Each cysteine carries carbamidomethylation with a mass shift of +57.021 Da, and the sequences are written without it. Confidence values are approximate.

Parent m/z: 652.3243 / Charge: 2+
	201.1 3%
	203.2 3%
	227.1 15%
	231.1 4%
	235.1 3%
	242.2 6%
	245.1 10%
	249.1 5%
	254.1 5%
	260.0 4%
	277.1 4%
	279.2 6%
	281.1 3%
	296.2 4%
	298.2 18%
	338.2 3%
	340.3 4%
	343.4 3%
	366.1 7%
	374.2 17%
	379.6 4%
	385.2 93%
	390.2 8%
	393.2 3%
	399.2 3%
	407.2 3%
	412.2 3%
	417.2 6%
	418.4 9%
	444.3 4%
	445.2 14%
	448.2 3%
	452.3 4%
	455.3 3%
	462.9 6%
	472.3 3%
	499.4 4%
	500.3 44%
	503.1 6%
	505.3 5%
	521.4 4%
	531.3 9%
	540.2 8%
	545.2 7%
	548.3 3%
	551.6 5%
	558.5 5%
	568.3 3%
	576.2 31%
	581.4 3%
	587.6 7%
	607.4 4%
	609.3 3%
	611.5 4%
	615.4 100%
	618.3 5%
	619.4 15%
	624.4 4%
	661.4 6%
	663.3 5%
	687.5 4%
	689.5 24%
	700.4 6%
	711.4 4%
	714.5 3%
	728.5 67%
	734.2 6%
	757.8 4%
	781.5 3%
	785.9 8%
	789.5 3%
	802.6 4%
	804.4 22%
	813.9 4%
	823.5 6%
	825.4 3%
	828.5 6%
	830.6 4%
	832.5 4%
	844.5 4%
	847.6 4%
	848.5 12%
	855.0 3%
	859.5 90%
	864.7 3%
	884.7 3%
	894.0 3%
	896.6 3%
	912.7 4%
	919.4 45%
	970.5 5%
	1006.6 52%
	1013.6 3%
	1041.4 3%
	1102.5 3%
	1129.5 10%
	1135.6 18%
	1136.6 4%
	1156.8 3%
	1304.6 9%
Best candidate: APEFMIDDPIR
Assignment confidence: 0.99
Formula: C58H90N14O18S
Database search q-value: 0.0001
Measured neutral mass: 1302.634 Da
Order not fixed by the main ion series: A1-P2, P9-I10
Fragment matches: b3 298.2 | y3 385.2 | a4 417.2 | b4 445.2 | y4 500.3 | a5 548.3 | b5 576.2 | y5 615.4 | a6 661.4 | b6 689.5 | y6 728.5 | b7 804.4 | y7 859.5 | b8 919.4 | y8 1006.6 | b10 1129.5 | y9 1135.6 | y9 13C 1136.6

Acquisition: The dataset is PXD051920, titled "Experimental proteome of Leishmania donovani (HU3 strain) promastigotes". The sample analysed here came from Leishmania donovani. Digestion enzyme: trypsin. Data were collected on LTQ Orbitrap Velos. The fragment scans are low resolution (about ±0.5 m/z).